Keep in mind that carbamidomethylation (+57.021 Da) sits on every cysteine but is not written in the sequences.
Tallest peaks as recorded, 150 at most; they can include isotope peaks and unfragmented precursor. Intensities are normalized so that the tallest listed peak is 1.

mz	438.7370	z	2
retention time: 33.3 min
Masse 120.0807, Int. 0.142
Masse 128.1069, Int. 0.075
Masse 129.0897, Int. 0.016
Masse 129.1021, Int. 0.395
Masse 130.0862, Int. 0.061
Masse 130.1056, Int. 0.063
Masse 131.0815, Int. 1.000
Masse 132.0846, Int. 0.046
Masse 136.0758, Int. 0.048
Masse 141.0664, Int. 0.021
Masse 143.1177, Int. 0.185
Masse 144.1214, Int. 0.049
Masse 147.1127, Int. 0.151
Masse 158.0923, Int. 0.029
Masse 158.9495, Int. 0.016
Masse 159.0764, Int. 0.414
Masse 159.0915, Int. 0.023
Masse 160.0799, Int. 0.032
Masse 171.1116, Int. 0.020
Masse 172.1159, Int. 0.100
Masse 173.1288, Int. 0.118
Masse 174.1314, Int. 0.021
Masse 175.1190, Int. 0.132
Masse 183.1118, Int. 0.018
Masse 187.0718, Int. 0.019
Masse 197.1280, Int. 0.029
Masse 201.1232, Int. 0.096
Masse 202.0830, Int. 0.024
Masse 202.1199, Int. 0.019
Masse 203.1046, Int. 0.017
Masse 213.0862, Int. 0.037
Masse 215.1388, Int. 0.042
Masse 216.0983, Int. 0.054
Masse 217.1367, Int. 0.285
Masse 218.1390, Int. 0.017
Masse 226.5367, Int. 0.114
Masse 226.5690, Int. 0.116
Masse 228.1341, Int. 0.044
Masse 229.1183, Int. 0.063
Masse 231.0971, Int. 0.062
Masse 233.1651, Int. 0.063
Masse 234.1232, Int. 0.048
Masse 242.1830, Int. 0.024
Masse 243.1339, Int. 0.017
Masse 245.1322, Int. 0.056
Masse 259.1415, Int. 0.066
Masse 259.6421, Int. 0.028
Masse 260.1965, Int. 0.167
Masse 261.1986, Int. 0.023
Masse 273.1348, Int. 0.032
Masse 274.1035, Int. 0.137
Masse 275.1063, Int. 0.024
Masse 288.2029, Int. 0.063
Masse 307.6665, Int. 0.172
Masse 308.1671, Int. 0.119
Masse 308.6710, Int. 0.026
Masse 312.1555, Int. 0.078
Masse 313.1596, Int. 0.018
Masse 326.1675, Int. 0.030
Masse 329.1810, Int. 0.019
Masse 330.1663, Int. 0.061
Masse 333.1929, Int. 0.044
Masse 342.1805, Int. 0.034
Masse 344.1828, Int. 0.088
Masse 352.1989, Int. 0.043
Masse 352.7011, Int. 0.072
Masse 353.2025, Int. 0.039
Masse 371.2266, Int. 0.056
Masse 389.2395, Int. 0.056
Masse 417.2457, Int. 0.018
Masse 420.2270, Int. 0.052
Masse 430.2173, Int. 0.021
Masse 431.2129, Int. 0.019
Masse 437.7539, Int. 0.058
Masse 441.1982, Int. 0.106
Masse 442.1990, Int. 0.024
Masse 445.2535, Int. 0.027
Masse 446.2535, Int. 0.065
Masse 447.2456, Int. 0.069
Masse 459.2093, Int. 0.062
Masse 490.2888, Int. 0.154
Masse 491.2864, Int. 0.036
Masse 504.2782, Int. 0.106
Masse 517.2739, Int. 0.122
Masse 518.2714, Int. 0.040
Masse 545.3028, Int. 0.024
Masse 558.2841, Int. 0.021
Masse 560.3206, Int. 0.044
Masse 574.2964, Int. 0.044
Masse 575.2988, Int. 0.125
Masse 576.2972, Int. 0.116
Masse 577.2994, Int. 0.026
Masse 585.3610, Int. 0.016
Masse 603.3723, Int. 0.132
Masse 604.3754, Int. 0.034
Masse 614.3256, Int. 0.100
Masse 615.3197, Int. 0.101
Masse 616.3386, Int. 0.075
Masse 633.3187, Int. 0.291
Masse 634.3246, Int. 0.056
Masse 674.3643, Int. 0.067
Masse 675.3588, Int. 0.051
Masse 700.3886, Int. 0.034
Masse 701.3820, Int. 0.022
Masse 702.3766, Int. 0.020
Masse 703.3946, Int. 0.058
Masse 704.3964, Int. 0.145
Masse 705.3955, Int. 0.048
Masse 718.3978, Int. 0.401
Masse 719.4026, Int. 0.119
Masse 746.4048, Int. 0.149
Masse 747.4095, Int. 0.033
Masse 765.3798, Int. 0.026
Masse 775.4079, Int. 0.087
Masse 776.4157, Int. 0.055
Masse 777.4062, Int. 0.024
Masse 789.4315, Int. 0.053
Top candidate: SADLTELK
Estimated probability: 99%
Molecular formula: C37H65N9O15
Monoisotopic mass: 875.4600 Da
Precursor error: -0.6 ppm
Explained intensity: 41%
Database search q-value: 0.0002
From protein: Response regulator with CheY-like receiver, AAA-type ATPase, and DNA-binding domains (Ferpe_1792, H9UEA2)
Taxon: Fervidobacterium pennivorans
Peaks accounted for:
m/z 147.11: y1
m/z 260.20: y2
m/z 389.24: y3
m/z 490.29: y4
m/z 603.37: y5
m/z 718.40: y6
m/z 789.43: y7
m/z 159.08: b2
m/z 274.10: b3
m/z 129.10: y1-H2O
m/z 130.09: y1-NH3
m/z 371.23: y3-H2O
m/z 585.36: y5-H2O
m/z 700.39: y6-H2O
m/z 141.07: b2-H2O
m/z 131.08: a2
m/z 312.16: internal DLT-H2O
m/z 330.17: internal DLT
m/z 344.18: internal LTE
m/z 459.21: internal DLTE
m/z 130.11: y1-H2O M+1
m/z 132.08: a2 M+1
m/z 160.08: b2 M+1
m/z 261.20: y2 M+1
m/z 275.11: b3 M+1
m/z 313.16: internal DLT-H2O M+1
m/z 604.38: y5 M+1
m/z 719.40: y6 M+1

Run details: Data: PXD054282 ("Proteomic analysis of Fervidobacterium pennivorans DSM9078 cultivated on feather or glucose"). Sample: Fervidobacterium pennivorans DSM 9078. The sample: strain: DSM 9078; genome: CP003260. enzyme=trypsin. Instrument for these spectra: Orbitrap Exploris 480.